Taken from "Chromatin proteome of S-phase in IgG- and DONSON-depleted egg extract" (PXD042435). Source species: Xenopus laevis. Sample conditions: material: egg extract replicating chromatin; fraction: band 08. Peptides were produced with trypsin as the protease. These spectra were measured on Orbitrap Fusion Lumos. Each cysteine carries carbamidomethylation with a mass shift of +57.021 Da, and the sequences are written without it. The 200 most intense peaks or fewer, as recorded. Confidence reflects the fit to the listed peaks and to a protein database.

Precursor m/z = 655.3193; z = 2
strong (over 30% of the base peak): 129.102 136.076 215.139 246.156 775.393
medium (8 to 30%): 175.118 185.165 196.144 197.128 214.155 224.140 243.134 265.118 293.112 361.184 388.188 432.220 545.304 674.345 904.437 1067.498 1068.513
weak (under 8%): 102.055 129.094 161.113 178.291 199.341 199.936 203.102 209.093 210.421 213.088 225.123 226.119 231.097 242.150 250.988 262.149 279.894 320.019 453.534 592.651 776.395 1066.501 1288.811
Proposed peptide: ELYETELADAR [99%]
PTMs: none
Formula: C56H88N14O22
Precursor mass error: +3.3 ppm
Share of listed intensity explained: 68%
Bonds covered: 9 of 10
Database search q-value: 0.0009
Residues the ladder does not order: E1-L2
Marked peaks: 102.055 = a1, 136.076 = imm(Y), 175.118 = y1, 203.102 = int(ET-CO), 213.088 = int(ET-H2O), 215.139 = a2, 225.123 = b2-H2O, 231.097 = int(ET), 243.134 = b2, 246.156 = y2, 265.118 = int(YE-CO), 293.112 = int(YE), 361.184 = y3, 388.188 = b3-H2O, 432.220 = y4, 545.304 = y5, 674.345 = y6, 775.393 = y7, 776.395 = y7+i, 904.437 = y8, 1067.498 = y9